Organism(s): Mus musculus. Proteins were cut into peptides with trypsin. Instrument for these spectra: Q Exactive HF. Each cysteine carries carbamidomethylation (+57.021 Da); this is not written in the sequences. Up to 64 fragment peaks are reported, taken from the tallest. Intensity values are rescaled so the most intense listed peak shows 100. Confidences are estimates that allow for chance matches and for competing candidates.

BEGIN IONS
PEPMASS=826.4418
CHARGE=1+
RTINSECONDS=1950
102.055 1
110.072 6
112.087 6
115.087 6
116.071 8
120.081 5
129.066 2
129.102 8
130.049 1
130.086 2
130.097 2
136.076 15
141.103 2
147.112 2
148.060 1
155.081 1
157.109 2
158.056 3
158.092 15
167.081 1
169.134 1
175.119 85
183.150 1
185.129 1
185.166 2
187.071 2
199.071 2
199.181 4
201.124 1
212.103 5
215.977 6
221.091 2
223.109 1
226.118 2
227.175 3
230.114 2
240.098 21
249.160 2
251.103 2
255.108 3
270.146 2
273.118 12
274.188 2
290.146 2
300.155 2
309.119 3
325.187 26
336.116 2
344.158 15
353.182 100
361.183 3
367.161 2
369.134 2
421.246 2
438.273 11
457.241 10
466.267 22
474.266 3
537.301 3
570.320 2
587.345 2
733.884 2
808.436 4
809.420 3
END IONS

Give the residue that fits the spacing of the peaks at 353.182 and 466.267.
Gap of 113.085 observed, consistent with residue mass 113.084 for leucine or isoleucine (L/I).

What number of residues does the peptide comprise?
Number of residues: 7.

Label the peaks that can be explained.
353.182 -> b3, 175.119 -> y1, 325.187 -> a3, 466.267 -> b4, 240.098 -> b2, 438.273 -> a4, 457.241 -> y4-NH3, 112.087 -> imm(R-NH3), 212.103 -> a2, 199.181 -> internal LL-CO, 808.436 -> parent-H2O, 474.266 -> y4, 537.301 -> b5, 809.420 -> parent-NH3, 361.183 -> y3, 227.175 -> internal LL, 157.109 -> y1-H2O, 587.345 -> y5, 290.146 -> y2, 187.071 -> internal AD, 570.320 -> y5-NH3, 300.155 -> internal LAD, 185.129 -> internal LA

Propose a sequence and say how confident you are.
  [-17.0265]-QQLLADR (prob. 0.99)

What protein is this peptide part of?
SWI/SNF complex subunit SMARCC2 (Smarcc2, Q6PDG5), residues 925 to 931.

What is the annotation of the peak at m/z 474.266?
Ion: y4. m/z: 474.266. Corresponds to the last 4 residues (LADR), charge 1+.